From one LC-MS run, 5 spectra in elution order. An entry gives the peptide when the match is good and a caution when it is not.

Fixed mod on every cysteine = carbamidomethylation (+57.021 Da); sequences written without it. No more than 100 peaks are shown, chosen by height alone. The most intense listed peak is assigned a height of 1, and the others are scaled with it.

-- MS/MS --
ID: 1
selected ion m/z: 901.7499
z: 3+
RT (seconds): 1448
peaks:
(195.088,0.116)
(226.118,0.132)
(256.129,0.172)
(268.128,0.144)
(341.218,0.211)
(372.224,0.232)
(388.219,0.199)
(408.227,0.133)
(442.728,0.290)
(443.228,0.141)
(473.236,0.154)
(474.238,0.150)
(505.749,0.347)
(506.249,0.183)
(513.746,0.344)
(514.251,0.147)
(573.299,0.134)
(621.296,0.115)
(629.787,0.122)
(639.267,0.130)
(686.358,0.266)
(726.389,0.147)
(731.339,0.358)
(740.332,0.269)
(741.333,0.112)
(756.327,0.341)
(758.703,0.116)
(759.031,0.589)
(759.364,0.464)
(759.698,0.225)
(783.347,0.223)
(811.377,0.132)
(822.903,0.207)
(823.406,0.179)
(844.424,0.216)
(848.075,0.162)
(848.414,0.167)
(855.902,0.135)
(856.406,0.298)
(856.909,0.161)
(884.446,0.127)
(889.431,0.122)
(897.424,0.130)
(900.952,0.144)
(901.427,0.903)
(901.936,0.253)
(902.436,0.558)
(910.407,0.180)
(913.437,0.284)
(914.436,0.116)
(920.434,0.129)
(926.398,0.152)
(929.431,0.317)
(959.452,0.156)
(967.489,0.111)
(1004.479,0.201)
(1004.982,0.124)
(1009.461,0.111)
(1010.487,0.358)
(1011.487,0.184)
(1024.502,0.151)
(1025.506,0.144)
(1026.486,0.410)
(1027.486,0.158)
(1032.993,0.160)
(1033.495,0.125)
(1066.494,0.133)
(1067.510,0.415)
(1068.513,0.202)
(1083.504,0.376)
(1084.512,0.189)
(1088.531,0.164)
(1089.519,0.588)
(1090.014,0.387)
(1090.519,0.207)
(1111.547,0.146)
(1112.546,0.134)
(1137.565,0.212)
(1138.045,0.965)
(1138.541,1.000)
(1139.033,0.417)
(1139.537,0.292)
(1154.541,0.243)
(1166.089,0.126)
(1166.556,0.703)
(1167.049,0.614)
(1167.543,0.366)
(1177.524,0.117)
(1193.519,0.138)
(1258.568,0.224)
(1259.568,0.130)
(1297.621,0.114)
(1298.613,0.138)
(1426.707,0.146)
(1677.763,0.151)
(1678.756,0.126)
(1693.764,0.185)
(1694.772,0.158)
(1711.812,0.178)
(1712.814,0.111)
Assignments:
388.219  y4
573.299  y6 +GQ
929.431  y10
1026.486  y11 +P
513.746  y11^2+
1083.504  y12 +G
1154.541  y13 +A
897.424  y20^2+
226.118  b3 +GAP
740.332  b8
910.407  b10 +P[+15.9949]G
1177.524  b13 +PP[+15.9949]G
1677.763  b19
1009.461  y11-NH3
1066.494  y12-NH3
268.128  int P[+15.9949]GP
514.251  y11^2+ iso1
741.333  b8 iso1
1027.486  y11 iso1
1084.512  y12 iso1
1678.756  b19 iso1
First choice: GAPGDRGEP[+15.9949]GPP[+15.9949]GPAGFAGPP[+15.9949]GADGQP[+15.9949]GAK
Conf.: 10%
Competing matches: GAP[+15.9949]GDRGEP[+15.9949]GPPGPAGFAGPP[+15.9949]GADGQP[+15.9949]GAK (10%); GAPGDRGEP[+15.9949]GPP[+15.9949]GPAGFAGP[+15.9949]P[+15.9949]GADGQPGAK (5%); GAP[+15.9949]GDRGEP[+15.9949]GPPGPAGFAGP[+15.9949]P[+15.9949]GADGQPGAK (5%)
Same sequence; the site is what is uncertain.

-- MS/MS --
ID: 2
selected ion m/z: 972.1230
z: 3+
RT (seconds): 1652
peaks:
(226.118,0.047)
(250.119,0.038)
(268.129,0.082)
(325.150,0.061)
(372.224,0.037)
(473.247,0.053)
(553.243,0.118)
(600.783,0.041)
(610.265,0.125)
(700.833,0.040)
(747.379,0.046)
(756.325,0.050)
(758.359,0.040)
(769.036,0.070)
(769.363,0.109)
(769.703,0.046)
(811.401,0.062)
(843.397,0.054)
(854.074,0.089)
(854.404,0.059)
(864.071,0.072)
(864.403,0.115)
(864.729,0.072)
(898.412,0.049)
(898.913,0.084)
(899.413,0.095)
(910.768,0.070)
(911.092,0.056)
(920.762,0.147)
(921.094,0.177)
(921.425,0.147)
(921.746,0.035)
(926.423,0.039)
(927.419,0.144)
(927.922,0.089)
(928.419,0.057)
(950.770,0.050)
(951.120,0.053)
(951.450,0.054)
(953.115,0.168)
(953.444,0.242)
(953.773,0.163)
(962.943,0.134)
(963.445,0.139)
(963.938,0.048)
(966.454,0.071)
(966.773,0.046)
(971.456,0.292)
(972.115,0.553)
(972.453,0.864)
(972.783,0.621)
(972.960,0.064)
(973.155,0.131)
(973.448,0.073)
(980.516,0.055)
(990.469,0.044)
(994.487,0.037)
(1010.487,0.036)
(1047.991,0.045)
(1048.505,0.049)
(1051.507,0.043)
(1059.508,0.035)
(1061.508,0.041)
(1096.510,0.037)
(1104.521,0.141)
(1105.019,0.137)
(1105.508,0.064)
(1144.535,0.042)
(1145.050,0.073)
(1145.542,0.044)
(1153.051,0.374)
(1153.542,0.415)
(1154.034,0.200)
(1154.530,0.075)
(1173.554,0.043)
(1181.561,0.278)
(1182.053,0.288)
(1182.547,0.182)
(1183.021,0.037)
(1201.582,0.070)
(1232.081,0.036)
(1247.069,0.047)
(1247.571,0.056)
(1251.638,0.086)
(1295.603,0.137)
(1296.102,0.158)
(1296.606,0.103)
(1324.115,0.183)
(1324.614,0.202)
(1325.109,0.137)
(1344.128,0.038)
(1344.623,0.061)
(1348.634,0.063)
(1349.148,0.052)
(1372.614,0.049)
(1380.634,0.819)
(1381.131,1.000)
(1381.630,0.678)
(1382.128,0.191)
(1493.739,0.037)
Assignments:
473.247  y5
843.397  y9
700.833  y15^2+
898.913  y19^2+
927.419  y20^2+ +G
962.943  y21^2+ +A
1047.991  y23^2+ +GL
1104.521  y24^2+ +P[+15.9949]
1153.051  y25^2+ +P
1181.561  y26^2+ +G
1247.069  y27^2+ +M
1295.603  y28^2+ +P
1324.115  y29^2+ +G
1380.634  y30^2+ +P[+15.9949]
920.762  y30^3+
953.115  y31^3+ +P
268.129  b3 +GPP[+15.9949]
325.150  b4 +G
553.243  b6 +PM
610.265  b7 +G
990.469  b11
1061.508  b12 +A
1010.487  y22-H2O^2+
250.119  b3-H2O
966.454  parent-NH3^3+
972.115  parent^3+
226.118  int AGP
899.413  y19^2+ iso1
921.094  y30^3+ iso1
921.425  y30^3+ iso2
927.922  y20^2+ iso1
928.419  y20^2+ iso2
953.444  y31^3+ iso1
953.773  y31^3+ iso2
963.445  y21^2+ iso1
963.938  y21^2+ iso2
972.453  parent^3+ iso1
972.783  parent^3+ iso2
1105.019  y24^2+ iso1
1153.542  y25^2+ iso1
1154.034  y25^2+ iso2
1154.530  y25^2+ iso3
1182.053  y26^2+ iso1
1182.547  y26^2+ iso2
1247.571  y27^2+ iso1
1296.102  y28^2+ iso1
1296.606  y28^2+ iso2
1324.614  y29^2+ iso1
1325.109  y29^2+ iso2
1381.131  y30^2+ iso1
1381.630  y30^2+ iso2
1382.128  y30^2+ iso3
First choice: GPP[+15.9949]GPMGPP[+15.9949]GLAGPP[+15.9949]GESGREGAP[+15.9949]GAEGSPGR
Conf.: 40%

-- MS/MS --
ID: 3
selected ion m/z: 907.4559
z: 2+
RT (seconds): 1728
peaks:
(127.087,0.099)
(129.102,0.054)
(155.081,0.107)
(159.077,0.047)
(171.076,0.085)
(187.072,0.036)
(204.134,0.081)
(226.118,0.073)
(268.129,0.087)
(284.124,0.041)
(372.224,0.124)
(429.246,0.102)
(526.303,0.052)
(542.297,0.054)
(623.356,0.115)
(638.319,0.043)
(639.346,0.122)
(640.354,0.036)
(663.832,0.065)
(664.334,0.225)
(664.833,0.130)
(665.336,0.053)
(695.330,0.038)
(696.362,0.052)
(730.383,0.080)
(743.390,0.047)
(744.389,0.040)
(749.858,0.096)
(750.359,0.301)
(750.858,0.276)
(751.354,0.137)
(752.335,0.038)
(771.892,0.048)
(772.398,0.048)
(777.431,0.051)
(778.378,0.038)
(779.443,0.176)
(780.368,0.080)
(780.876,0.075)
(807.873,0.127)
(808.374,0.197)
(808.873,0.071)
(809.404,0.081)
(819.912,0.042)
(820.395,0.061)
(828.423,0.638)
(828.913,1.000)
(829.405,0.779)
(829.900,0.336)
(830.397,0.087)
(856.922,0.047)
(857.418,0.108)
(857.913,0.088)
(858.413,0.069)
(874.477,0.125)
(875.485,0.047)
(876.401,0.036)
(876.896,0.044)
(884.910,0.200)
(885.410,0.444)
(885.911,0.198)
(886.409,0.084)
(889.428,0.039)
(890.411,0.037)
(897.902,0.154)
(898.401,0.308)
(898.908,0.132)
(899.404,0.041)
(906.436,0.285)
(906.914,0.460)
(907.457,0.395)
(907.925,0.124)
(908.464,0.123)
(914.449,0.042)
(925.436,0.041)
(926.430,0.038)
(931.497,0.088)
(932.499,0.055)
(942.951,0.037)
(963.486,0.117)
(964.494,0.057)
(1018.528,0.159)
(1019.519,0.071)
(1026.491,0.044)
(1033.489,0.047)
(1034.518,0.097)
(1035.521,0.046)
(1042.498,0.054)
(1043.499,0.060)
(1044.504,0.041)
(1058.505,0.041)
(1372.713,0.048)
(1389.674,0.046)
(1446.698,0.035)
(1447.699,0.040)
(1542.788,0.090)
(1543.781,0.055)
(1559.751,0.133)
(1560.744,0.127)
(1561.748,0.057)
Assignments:
204.134  y2 +GK
372.224  y4 +PA
429.246  y5 +G
526.303  y6 +P
623.356  y7 +P
777.431  y9 +PG
874.477  y10 +P
931.497  y11 +G
1018.528  y12 +S
1372.713  y16
1542.788  y18 +P[+15.9949]G
771.892  y18^2+
828.423  y19^2+ +P[+15.9949]
856.922  y20^2+ +G
159.077  b2 +TG
129.102  y1-H2O
819.912  y19-NH3^2+
778.378  b9-H2O
907.457  parent^2+
226.118  int GPA
268.129  int P[+15.9949]GP
284.124  int GP[+15.9949]P[+15.9949]
772.398  y18^2+ iso1
875.485  y10 iso1
932.499  y11 iso1
1543.781  y18 iso1
First choice: TGP[+15.9949]P[+15.9949]GPSGISGPPGPPGPAGK
Conf.: 90%
Chemical formula: C79H124N22O27

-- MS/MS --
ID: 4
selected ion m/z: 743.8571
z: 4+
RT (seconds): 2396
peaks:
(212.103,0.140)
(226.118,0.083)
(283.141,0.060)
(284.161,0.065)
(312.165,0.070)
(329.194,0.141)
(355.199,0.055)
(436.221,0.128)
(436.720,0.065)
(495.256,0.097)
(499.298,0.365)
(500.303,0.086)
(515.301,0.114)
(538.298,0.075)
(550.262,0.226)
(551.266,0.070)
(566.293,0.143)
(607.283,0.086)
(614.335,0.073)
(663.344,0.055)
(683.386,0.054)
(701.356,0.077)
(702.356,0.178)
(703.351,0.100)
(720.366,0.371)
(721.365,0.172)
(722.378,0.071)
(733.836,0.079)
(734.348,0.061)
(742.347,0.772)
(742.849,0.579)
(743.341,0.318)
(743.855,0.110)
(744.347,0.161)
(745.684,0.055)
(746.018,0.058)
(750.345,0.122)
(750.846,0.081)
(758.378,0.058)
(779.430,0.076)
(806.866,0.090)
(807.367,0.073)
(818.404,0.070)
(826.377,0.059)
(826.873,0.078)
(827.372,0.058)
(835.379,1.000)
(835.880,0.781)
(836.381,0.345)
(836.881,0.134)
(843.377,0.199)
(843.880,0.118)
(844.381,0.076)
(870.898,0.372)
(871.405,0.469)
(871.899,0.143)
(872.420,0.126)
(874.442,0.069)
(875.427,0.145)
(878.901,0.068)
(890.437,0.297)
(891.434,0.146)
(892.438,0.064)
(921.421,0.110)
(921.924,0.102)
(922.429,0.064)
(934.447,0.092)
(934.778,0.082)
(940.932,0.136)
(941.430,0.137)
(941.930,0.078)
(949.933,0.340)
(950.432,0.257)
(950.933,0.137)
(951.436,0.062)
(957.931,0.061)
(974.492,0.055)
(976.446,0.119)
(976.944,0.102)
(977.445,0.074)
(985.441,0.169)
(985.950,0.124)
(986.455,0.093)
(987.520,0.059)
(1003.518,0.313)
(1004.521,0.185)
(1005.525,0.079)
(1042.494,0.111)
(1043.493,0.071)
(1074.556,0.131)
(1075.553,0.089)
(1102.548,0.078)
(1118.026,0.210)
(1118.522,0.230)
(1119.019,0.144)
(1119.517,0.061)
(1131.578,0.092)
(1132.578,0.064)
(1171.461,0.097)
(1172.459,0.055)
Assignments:
329.194  y3 +PGR
499.298  y5 +GL
701.356  y7 +SD
758.378  y8 +G
436.221  y9^2+ +P[+15.9949]
1042.494  y11 +GN
806.866  y16^2+
835.379  y17^2+ +G
870.898  y18^2+ +A
921.421  y19^2+ +T
949.933  y20^2+ +G
985.441  y21^2+ +A
550.262  b6
607.283  b7 +G
720.366  b8 +L
890.437  b10 +P[+15.9949]G
1003.518  b11 +L
1074.556  b12 +A
1131.578  b13 +G
312.165  y3-NH3
733.836  y15-NH3^2+
826.377  y17-H2O^2+
826.873  y17-NH3^2+
940.932  y20-H2O^2+
976.446  y21-H2O^2+
1118.026  y24-H2O^2+
702.356  b8-H2O
872.420  b10-H2O
743.855  parent^4+
226.118  int PQ
283.141  int GPQ
284.161  int GLP[+15.9949]
355.199  int P[+15.9949]GLA
566.293  int P[+15.9949]GPQGL
436.720  y9^2+ iso1
500.303  y5 iso1
551.266  b6 iso1
721.365  b8 iso1
807.367  y16^2+ iso1
827.372  y17-NH3^2+ iso1
835.880  y17^2+ iso1
836.381  y17^2+ iso2
836.881  y17^2+ iso3
871.405  y18^2+ iso1
891.434  b10 iso1
892.438  b10 iso2
921.924  y19^2+ iso1
922.429  y19^2+ iso2
941.430  y20-H2O^2+ iso1
941.930  y20-H2O^2+ iso2
950.432  y20^2+ iso1
950.933  y20^2+ iso2
951.436  y20^2+ iso3
976.944  y21-H2O^2+ iso1
977.445  y21-H2O^2+ iso2
985.950  y21^2+ iso1
986.455  y21^2+ iso2
1004.521  b11 iso1
1005.525  b11 iso2
1043.493  y11 iso1
1075.553  b12 iso1
1118.522  y24-H2O^2+ iso1
1119.019  y24-H2O^2+ iso2
1119.517  y24-H2O^2+ iso3
1132.578  b13 iso1
First choice: GPP[+15.9949]GPQGLP[+15.9949]GLAGTAGEP[+15.9949]GRDGNP[+15.9949]GSDGLPGR
Conf.: 70%

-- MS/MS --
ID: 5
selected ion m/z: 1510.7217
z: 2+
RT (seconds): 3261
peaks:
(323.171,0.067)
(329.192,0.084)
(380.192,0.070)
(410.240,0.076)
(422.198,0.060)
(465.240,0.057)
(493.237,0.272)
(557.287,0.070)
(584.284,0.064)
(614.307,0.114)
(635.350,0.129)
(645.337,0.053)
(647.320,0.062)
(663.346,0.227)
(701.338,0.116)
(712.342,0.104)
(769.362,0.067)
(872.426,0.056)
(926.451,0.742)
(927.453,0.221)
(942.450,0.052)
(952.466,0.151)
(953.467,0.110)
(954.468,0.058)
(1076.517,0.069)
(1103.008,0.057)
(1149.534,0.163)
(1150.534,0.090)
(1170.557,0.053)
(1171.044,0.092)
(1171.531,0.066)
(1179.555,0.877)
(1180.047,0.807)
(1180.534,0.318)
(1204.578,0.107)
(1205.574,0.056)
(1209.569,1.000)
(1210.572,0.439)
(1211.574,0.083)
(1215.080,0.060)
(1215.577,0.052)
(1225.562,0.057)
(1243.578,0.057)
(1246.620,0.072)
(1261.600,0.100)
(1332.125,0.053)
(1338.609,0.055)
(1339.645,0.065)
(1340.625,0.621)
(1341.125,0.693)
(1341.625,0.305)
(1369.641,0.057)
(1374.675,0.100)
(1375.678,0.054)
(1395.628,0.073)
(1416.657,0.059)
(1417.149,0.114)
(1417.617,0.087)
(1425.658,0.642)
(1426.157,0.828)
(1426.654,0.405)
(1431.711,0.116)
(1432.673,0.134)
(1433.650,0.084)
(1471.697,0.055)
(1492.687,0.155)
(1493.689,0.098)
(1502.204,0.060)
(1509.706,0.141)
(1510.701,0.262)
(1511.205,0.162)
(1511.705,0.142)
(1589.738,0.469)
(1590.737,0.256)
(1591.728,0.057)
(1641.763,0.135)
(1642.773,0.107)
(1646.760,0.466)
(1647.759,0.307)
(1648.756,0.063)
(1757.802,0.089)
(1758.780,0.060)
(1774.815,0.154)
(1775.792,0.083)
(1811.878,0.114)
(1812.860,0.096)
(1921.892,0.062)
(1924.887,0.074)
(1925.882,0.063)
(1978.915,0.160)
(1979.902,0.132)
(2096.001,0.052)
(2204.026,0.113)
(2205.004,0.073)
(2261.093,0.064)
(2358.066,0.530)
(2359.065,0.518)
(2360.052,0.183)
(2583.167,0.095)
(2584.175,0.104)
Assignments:
329.192  y3 +GPR
557.287  y5 +PM
614.307  y6 +G
701.338  y7 +S
926.451  y10 +PGA
1209.569  y13 +PGE
1338.609  y14 +E
1395.628  y15 +G
1492.687  y16 +P
1589.738  y17 +P
1646.760  y18 +G
1774.815  y19 +Q
1921.892  y20 +F
1978.915  y21 +G
2204.026  y23 +PQ
2358.066  y25 +PG
1179.555  y25^2+
1215.080  y26^2+ +A
1243.578  y27^2+ +G
2583.167  y28 +P
1340.625  y29^2+ +P
1425.658  y31^2+ +P[+15.9949]G
663.346  b8
1246.620  b14
1374.675  b15 +Q
1431.711  b16 +G
1811.878  b20
1757.802  y19-NH3
1170.557  y25-H2O^2+
1171.044  y25-NH3^2+
1416.657  y31-H2O^2+
1417.149  y31-NH3^2+
323.171  b4-H2O
645.337  b8-H2O
635.350  a8
380.192  int PGPQ
493.237  int P[+15.9949]GPPGA
584.284  int PGPQGF
927.453  y10 iso1
1180.047  y25^2+ iso1
1210.572  y13 iso1
1211.574  y13 iso2
1215.577  y26^2+ iso1
1341.125  y29^2+ iso1
1341.625  y29^2+ iso2
1375.678  b15 iso1
1426.157  y31^2+ iso1
1426.654  y31^2+ iso2
1493.689  y16 iso1
1590.737  y17 iso1
1591.728  y17 iso2
1647.759  y18 iso1
1648.756  y18 iso2
1979.902  y21 iso1
2359.065  y25 iso1
2360.052  y25 iso2
2584.175  y28 iso1
First choice: GLP[+15.9949]GPPGAPGPQGFQGPPGEPGEPGASGPMGPR
Conf.: 70%

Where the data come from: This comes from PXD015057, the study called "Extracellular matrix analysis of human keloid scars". Taxon: Homo sapiens. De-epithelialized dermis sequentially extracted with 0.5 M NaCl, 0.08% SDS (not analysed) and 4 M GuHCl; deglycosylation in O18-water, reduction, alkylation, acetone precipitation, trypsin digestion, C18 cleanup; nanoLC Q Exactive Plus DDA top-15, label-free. Sample conditions: material: dermis (de-epithelialized skin); extract: 4 M guanidine hydrochloride (integral ECM fraction). The protein sample was treated with trypsin for digestion.